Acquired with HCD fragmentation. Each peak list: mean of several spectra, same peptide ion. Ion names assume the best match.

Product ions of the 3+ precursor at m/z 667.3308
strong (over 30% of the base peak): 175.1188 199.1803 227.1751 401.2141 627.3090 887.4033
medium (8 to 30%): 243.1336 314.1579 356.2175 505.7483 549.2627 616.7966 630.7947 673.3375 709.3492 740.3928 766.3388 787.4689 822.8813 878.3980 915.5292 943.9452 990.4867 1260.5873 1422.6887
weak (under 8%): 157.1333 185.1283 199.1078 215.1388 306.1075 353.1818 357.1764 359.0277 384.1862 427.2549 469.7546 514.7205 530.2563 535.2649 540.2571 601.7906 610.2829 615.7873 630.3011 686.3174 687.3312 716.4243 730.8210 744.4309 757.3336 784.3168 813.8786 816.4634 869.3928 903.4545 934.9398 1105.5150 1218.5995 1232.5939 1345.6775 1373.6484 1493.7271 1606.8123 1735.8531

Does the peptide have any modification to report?
Yes. Modification list: a potassium ion in place of a proton on E3.

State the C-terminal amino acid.
The residue is arginine (R).

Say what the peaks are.
175.12,y1 +R
401.21,y3 +PE
530.26,y4 +E
627.31,y5 +P
314.16,y5++
740.39,y6 +I
903.45,y7 +Y
990.49,y8 +S
1105.52,y9 +D
1218.60,y10 +L
1422.69,y12 +GF
1493.73,y13 +A
1606.81,y14 +L
887.40,y15++ +E[Cation:K]
943.95,y16++ +L
227.18,b2 +IL
1260.59,b11
384.19,y3-NH3
610.28,y5-NH3
878.40,y15-H2O++
934.94,y16-H2O++
199.18,a2
1232.59,a11
157.13,int. LA-CO
185.13,int. LA

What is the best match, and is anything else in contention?
1. ILELAGFLDSYIPEPER and a potassium ion in place of a proton (+37.956 Da), position not fixed by the fragments	0.99

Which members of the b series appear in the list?
b2 and b11.

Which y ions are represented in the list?
y1, y3, y4, y5, y6, y7, y8, y9, y10, y12, y13, y14, y15 and y16.